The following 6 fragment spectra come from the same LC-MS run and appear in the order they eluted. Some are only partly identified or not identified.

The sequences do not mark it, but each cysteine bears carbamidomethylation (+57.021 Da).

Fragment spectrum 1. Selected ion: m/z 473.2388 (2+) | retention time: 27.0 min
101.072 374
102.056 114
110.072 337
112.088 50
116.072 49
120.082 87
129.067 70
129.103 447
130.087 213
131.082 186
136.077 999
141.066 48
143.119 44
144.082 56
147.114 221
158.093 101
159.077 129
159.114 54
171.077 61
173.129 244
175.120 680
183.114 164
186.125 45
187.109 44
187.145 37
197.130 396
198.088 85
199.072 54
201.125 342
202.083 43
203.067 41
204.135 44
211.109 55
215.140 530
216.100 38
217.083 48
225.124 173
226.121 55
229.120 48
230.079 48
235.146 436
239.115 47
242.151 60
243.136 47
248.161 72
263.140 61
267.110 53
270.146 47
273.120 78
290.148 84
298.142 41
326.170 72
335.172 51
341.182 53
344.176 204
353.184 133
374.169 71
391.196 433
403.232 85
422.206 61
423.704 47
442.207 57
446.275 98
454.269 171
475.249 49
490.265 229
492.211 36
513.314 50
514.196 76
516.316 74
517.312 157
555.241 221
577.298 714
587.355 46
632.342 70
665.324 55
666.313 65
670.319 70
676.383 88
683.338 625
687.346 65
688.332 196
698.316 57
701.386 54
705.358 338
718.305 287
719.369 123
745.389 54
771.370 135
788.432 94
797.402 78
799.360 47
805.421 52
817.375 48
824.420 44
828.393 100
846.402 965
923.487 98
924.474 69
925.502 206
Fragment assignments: no assignments
Possible peptides: no peptide assigned
Neutral mass: 944.463 Da

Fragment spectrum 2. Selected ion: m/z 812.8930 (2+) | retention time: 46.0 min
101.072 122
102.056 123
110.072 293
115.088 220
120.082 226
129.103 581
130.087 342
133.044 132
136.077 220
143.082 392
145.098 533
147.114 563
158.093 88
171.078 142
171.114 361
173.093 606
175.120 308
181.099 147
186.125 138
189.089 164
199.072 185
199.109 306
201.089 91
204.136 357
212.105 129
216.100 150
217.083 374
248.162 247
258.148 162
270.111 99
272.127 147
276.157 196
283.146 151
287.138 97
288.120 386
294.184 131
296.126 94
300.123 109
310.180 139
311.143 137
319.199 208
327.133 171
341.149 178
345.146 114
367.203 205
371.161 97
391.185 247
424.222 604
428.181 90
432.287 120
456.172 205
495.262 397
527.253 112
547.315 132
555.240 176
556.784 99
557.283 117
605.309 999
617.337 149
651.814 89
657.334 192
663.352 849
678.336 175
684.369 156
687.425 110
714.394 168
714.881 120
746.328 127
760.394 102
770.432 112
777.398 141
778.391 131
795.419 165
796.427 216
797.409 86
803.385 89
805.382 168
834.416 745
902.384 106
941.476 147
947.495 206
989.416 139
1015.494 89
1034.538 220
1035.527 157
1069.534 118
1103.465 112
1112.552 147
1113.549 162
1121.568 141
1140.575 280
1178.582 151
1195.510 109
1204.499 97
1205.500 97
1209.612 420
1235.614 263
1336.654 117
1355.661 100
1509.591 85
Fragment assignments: y(11)(2+) (605.309); y(1)-H2O (129.103); y(1) (147.114); y(11) (1209.612); b(2) (217.083); y(1)-NH3 (130.087); imm(H) (110.072); imm(F) (120.082); b(2)-H2O (199.072); a(2) (189.089); y(10) iso1 (1113.549); y(10) (1112.552); y(2) (294.184); a(1) (102.056); imm(Q) (101.072); y(10)(2+) iso1 (557.283); y(10)(2+) (556.784); b(3)-H2O (296.126); y(9) (1015.494); parent-H2O(2+) (803.385)
Possible peptides:
1) ESPTPPGNHQDGLFK as its M+1 isotope (0.80)
2) something else (0.20)
Neutral mass: 1623.771 Da (M+1 peak)

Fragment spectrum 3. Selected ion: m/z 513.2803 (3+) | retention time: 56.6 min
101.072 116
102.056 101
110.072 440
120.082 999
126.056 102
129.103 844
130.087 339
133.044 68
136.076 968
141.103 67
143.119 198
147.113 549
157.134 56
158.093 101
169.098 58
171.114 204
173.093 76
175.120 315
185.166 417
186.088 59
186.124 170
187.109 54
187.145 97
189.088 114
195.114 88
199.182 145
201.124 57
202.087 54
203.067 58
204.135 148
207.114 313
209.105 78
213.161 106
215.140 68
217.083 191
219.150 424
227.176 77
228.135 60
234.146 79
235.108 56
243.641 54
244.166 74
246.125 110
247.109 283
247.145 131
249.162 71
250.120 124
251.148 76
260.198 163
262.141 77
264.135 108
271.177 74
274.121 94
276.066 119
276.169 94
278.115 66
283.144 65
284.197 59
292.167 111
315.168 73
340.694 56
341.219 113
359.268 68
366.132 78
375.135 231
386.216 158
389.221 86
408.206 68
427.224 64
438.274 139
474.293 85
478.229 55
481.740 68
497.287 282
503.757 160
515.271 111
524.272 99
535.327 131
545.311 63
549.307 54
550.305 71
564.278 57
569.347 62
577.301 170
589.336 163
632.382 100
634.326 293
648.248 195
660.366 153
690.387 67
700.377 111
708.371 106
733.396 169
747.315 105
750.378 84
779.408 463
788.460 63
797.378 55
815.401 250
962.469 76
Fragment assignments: imm(Y) (136.076); y(1)-H2O (129.103); y(1) (147.113); y(1)-NH3 (130.087); b(5) (577.301); y(6) (589.336); y(7) (660.366); y(2) (234.146); b(3) (315.168); a(5) iso1 (550.305); b(6) (690.387); b(4) (478.229); a(5) (549.307)
Possible peptides:
1) KADYVIN(deam)AAGLNASK as its M+2 isotope (0.70)
2) KADYVINAAGLNASK as its M+3 isotope (0.05)
3) something else (0.25)
Either deamidation, or the instrument picked a heavier isotope.
Neutral mass: 1536.819 Da (M+2 peak)

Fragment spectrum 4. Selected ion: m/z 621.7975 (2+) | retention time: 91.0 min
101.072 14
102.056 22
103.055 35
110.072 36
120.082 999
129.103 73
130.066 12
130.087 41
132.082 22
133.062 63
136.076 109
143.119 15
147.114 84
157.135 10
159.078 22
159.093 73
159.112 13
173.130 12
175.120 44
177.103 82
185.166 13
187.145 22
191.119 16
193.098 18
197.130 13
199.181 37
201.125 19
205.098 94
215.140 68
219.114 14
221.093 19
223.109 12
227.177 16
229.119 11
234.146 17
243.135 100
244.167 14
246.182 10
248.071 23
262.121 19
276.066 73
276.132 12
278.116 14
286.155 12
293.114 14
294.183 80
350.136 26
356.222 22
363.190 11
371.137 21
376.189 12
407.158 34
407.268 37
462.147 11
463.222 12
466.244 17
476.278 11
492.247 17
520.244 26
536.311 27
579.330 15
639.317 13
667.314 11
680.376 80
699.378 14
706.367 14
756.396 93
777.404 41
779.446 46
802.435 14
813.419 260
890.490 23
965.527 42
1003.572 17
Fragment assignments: imm(Y) (136.076); y(5) (680.376); b(2) (276.066); imm(W) (159.093); y(6) (779.446); y(1) (175.120); y(7) (965.527); a(2) (248.071); y(3) (466.244); y(4) (579.330); imm(Q) (101.072); y(2)-NH3 (286.155); b(3) (462.147)
Possible peptides:
1) DCWVTLYQR as its M+2 isotope (0.90)
Mods: only the fixed ones; Bonds covered: 6 of 8; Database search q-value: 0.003; Protein's organism: Candida albicans; Neutral mass: 1241.580 Da (M+2 peak)

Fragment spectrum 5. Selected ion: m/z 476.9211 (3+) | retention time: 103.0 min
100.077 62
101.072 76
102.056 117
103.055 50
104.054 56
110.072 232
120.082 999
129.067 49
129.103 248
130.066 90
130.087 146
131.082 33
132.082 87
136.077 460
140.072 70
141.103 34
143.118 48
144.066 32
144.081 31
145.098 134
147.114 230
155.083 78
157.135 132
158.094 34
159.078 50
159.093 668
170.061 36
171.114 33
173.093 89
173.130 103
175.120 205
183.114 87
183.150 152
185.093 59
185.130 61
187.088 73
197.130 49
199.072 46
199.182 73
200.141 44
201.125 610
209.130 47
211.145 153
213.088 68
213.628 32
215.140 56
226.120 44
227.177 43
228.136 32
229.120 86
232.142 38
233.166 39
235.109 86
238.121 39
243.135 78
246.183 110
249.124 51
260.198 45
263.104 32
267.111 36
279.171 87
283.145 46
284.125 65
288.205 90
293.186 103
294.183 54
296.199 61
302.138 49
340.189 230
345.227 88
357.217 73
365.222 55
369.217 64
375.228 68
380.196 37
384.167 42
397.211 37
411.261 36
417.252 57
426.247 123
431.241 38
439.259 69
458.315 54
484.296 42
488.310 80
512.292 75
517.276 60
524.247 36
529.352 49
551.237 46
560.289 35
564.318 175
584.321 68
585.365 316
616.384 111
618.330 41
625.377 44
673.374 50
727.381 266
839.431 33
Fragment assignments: imm(W) (159.093); y(5) (585.365); y(1)-H2O (129.103); y(1) (147.114); internal PLE (340.189); y(10)(2+) (564.318); y(1)-NH3 (130.087); a(1) (102.056); y(2) (246.183); y(5)(2+) (293.186); y(4) (488.310); y(3)-H2O (357.217); internal PLEV (439.259); y(3) (375.228); b(2)-H2O (213.088); b(3)-H2O (284.125); b(3) (302.138); b(4)-H2O (397.211)
Possible peptides:
1) ETAIAN(deam)GWPLEVK (0.90)
Mods: deamidation on N6; Precursor mass error: +8.3 ppm; Bonds covered: 6 of 12; Protein's organism: Candida albicans; Neutral mass: 1427.741 Da

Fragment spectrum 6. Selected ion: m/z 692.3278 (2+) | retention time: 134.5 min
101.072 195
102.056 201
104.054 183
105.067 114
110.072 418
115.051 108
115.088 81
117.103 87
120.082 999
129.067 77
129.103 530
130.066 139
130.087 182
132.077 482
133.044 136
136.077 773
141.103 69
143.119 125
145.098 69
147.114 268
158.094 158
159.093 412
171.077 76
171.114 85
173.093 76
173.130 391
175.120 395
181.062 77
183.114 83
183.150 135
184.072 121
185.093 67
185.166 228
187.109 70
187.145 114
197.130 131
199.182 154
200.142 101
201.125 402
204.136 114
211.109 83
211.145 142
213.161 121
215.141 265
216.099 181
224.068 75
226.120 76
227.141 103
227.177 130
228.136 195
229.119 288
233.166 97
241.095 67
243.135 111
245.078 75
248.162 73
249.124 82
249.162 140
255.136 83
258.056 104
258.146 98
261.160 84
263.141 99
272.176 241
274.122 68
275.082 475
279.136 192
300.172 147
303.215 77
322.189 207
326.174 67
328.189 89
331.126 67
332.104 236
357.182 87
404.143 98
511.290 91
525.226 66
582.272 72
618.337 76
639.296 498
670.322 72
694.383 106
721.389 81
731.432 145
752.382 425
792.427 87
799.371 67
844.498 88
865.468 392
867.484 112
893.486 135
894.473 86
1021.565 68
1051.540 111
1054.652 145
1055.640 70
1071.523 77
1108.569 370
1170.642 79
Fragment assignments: imm(F) (120.082); y(5) (639.296); b(2) (275.082); y(6) (752.382); imm(W) (159.093); y(1) (175.120); y(7) (865.468); y(9) (1108.569); b(3) (332.104); y(2) (322.189); imm(E) (102.056); imm(M) (104.054); y(1)-NH3 (158.094); imm(C(cam)) (133.044); y(8) (1051.540); b(2)-NH3 (258.056); internal CGW (404.143); y(4) (582.272)
Possible peptides:
1) NCGWLLGMEFR as its M+1 isotope (0.99)
Mods: only the fixed ones; Bonds covered: 8 of 10; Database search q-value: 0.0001; Protein's organism: Candida albicans; Neutral mass: 1382.641 Da (M+1 peak)

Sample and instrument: This one is from Candida albicans. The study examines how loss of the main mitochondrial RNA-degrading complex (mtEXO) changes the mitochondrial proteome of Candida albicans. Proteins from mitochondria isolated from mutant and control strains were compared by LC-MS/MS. The sample: material: isolated mitochondria; extract: FASP trypsin digest. The protease used was trypsin. The fragmentation method was HCD, and the measurements were made on LTQ Orbitrap Elite.